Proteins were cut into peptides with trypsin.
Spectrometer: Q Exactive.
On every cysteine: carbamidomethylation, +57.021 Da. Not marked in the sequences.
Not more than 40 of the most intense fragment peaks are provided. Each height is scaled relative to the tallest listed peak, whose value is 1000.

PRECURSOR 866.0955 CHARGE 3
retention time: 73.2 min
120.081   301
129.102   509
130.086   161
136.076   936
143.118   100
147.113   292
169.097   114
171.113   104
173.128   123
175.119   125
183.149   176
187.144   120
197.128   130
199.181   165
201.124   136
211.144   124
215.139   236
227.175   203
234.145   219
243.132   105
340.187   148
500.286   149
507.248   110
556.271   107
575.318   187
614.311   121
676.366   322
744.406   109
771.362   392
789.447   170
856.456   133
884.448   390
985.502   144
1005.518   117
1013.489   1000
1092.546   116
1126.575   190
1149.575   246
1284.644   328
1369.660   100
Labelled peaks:
147.113 y1 +K
234.145 y2 +S
575.318 y5 +NNL
676.366 y6 +T
789.447 y7 +I
1005.518 y9 +SE
1092.546 y10 +S
1149.575 y11 +G
1369.660 y13 +GY
556.271 b4
771.362 b7 +GTG
884.448 b8 +L
1013.489 b9 +E
507.248 b9^2
1126.575 b10 +L
614.311 b11^2 +T
1284.644 b12 +G
129.102 y1-H2O
130.086 y1-NH3
856.456 a8
985.502 a9
143.118 internal GL-CO
171.113 internal GL
173.128 internal LS-CO
187.144 internal LT-CO
197.128 internal LT-H2O
201.124 internal LS
215.139 internal LT
243.132 internal LE
136.076 Y immonium
Suggested sequence: (ac)-VREEGTGLELTGYGSSEITNNLSK (prob. 85%); alternatively other (prob. 15%)
Chemical formula: C109H178N30O43; Monoisotopic mass: 2595.2664 Da; Error: -0.7 ppm; Share of listed intensity explained: 82%; Bond coverage: 15 of 23; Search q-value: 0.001; Measured neutral mass: 2595.265 Da